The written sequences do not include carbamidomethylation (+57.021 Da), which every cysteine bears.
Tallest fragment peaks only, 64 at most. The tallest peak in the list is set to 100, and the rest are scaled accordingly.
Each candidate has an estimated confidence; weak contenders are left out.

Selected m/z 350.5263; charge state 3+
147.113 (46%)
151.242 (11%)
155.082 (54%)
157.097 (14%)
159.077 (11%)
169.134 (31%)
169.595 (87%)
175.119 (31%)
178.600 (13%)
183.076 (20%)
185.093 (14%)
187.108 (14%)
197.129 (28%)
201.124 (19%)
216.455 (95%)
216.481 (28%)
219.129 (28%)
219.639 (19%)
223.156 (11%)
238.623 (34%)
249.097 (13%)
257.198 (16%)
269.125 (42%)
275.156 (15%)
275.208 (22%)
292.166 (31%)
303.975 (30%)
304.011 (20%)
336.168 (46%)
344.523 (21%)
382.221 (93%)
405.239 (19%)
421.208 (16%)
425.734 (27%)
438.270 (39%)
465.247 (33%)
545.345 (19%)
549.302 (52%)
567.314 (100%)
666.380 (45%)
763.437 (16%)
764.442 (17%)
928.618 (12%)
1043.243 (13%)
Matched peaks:
147.113 y1
275.208 y2
438.270 y3
219.639 y3++
567.314 y4
666.380 y5
763.437 y6
382.221 y6++
425.734 y7++
257.198 y2-H2O
549.302 y4-H2O
275.156 y4-H2O++
183.076 b2-NH3
269.125 b3-H2O
465.247 b5-H2O
344.523 precursor-H2O+++
157.097 internal-SP-CO
159.077 internal-AS
169.134 internal-PV-CO
185.093 internal-SP
197.129 internal-PV
292.166 internal-YK
421.208 internal-EYK
Peptide candidates: {"QASPVEYKK": "99%"}
Formula: C47H76N12O15 | Calculated monoisotopic mass: 1048.5553 Da | Error: +1.7 ppm | Intensity explained: 55% | Bonds covered: 7 of 8 | Protein match: Calnexin (CANX, A7Z066) | Position in protein: 509-517 | Stretches of unproven order: Q1-A2

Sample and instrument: organism=Bos taurus. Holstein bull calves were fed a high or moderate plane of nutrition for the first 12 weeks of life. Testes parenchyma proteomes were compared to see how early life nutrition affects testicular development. Proteolysis: trypsin. Precursors were fragmented using HCD; instrument: Q Exactive.